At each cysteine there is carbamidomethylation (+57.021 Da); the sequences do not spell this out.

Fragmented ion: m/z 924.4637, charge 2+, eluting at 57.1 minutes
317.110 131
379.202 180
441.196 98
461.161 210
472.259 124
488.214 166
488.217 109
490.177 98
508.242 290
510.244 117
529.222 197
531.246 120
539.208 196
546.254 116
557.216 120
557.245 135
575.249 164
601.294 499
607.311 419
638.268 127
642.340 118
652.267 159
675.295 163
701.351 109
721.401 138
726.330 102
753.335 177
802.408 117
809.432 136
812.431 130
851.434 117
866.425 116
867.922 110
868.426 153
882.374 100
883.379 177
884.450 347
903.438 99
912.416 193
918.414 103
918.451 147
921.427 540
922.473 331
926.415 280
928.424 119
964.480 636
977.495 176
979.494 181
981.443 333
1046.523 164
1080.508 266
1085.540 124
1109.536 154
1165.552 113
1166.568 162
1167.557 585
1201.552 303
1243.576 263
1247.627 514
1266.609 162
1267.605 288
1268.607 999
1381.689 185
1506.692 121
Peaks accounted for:
ion	m/z
y5+	607.311
y8+ +PPY	964.480
y11+ +PSV	1247.627
y15++	867.922
b4+	472.259
b5+ +E	601.294
b8+ +PSV	884.450
y6-NH3+	753.335
y9-NH3+	1046.523
y13-NH3+	1506.692
b8-H2O+	866.425
internal-PNFE	488.214
y15++ 13C	868.426
Peptide: IPNFEPSVPPYPFESK, high
Formula: C89H126N18O25
Calculated monoisotopic mass: 1846.9142 Da
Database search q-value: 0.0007
Organism: Arabidopsis thaliana
Precursor neutral mass: 1846.913 Da

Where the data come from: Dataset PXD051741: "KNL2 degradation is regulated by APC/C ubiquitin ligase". This sample is of Arabidopsis thaliana origin. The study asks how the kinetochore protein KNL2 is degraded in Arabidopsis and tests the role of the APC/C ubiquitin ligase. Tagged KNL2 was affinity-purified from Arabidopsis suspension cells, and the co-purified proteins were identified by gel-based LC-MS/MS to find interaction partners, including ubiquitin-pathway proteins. The sample: extract: IgG bead affinity purification, in-gel tryptic digest. Proteins were proteolysed with trypsin. Instrument | maXis.